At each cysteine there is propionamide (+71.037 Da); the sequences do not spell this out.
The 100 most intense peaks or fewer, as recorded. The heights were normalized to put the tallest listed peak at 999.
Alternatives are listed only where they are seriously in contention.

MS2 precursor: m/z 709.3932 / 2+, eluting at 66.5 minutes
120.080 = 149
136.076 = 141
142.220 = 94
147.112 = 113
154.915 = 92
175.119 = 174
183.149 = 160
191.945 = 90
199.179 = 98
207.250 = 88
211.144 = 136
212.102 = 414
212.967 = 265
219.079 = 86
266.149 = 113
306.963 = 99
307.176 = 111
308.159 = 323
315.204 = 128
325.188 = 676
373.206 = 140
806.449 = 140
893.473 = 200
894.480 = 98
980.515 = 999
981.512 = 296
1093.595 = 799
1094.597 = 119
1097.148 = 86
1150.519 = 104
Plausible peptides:
1. NPIISSGNSLFLR [99%]
Modified residues: none
Chemical formula: C63H104N18O19
Precursor mass error: -0.5 ppm
Matched intensity: 73%
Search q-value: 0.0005
Taxon: Bos taurus
Measured neutral mass: 1416.772 Da
Marked peaks:
175.119,y1
806.449,y7
893.473,y8
980.515,y9
1093.595,y10
212.102,b2
325.188,b3
307.176,b3-H2O
308.159,b3-NH3
183.149,internal PI-CO
211.144,internal PI
120.080,immonium F
894.480,y8 isotope
981.512,y9 isotope
1094.597,y10 isotope

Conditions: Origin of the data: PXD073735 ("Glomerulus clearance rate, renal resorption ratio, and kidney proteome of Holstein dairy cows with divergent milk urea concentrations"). In terms of species, the sample is from Bos taurus. Sample details: strain: German Holstein; material: kidney cortex and medulla; medium: total mixed ration, 15% crude protein. Digestion: trypsin. What were the spectra measured on? Q Exactive HF.